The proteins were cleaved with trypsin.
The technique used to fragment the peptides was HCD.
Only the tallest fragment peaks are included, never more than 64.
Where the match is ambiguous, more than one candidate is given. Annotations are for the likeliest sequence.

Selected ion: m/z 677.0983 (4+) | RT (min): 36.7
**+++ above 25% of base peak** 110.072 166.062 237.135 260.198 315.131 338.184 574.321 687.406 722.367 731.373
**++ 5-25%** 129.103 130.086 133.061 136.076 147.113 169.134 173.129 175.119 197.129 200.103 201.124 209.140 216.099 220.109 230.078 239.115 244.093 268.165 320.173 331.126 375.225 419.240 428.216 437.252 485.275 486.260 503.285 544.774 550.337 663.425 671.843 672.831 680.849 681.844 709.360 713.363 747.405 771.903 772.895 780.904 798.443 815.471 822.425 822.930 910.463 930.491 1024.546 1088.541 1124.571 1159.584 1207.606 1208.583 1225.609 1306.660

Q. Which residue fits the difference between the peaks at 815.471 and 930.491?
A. Here the gap is 115.020, a match for aspartate (D) with its residue mass of 115.027.

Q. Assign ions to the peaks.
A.
y5	574.32
b2	237.14
y6	687.41
b13-H2O++	722.37
imm(H)	110.07
y2	260.20
internal-AQD	315.13
b3	338.18
b13++	731.37
y1	147.11
b5	550.34
internal-TND	331.13
y1-H2O	129.10
y3	375.23
internal-DQ	244.09
y4	503.29
y7-NH3	798.44
b12++	680.85
b4-H2O	419.24
y1-NH3	130.09
internal-DQIA	428.22
b4	437.25
internal-TV	201.12
internal-TN	216.10
b6	663.43
y8	930.49
internal-TV-CO	173.13
internal-ND	230.08
a2	209.14
b12-H2O++	671.84
b14-H2O++	771.90
y4-NH3	486.26
b3-H2O	320.17
b15-H2O++ 13C	822.93
y7	815.47
internal-HT	239.12
b15-H2O++	822.43
internal-AQ	200.10
y4-H2O	485.28
b14++	780.90

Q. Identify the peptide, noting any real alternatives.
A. VHTVLISTQHDETVTNDQIAQDLK
Estimated confidence: near certain, 99%

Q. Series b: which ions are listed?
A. b2, b3, b4, b5, b6, b12, b13 and b14.

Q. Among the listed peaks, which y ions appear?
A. y1, y2, y3, y4, y5, y6, y7 and y8.

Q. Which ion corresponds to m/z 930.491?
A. Peak at m/z 930.491, assigned y8: the last 8 residues (DQIAQDLK), charge 1+.